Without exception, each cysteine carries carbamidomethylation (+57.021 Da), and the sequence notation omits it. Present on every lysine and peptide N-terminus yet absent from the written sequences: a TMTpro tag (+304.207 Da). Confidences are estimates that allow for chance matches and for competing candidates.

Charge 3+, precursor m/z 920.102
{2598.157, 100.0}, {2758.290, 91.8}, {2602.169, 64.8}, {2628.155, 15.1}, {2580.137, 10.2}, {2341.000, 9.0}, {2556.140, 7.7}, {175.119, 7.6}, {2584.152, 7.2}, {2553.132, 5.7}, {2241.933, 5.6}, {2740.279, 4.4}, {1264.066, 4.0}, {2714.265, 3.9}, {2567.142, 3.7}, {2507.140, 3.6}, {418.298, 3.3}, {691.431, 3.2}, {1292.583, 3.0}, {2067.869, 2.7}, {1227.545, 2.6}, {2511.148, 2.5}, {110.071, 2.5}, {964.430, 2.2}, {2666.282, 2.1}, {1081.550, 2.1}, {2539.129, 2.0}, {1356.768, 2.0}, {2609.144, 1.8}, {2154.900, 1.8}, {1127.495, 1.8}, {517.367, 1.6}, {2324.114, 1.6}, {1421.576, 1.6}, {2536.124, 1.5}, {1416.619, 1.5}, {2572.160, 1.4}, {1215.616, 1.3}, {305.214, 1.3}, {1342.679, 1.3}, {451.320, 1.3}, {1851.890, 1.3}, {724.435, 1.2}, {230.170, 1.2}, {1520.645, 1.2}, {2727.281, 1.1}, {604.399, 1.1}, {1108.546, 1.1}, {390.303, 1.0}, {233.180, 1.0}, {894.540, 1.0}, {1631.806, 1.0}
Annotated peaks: none
Top hit: no confident match
Precursor neutral mass: 2757.284 Da

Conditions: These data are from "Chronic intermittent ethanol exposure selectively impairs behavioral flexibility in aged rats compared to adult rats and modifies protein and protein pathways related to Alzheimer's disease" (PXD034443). The sample under study is from Rattus norvegicus. The sample: material: hippocampus; time: aged (70 weeks old at start); tmt mix: ethanol gavage and water gavage rats; fraction: 12. Protease for the digest: trypsin. Recorded on Q Exactive HF.